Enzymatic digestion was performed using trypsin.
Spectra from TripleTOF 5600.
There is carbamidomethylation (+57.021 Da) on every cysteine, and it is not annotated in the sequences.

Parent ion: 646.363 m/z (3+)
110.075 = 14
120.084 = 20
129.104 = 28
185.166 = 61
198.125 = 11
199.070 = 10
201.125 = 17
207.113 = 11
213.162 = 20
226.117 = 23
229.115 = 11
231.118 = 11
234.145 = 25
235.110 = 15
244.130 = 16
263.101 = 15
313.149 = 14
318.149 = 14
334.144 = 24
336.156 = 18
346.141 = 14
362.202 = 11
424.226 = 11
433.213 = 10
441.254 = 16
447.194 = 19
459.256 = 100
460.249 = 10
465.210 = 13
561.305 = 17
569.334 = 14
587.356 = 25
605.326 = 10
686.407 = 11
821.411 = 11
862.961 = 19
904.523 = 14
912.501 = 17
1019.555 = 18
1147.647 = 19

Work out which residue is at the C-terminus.
K, that is, lysine.

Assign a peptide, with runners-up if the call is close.
IVESFTLKDFAVKPQSK
Match confidence: confident, 99%
Alternative assignments: none in contention

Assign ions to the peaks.
234.145  y2+
362.202  y3+
459.256  y4+
587.356  y5+
686.407  y6+
904.523  y8+
1019.555  y9+
1147.647  y10+
862.961  y15++
912.501  y16++
213.162  b2+
129.104  y1-H2O+
441.254  y4-H2O+
569.334  y5-H2O+
185.166  a2+
198.125  int PQ-CO
207.113  int SF-CO
226.117  int PQ
235.110  int SF
244.130  int KD
263.101  int DF
313.149  int PQS
336.156  int SFT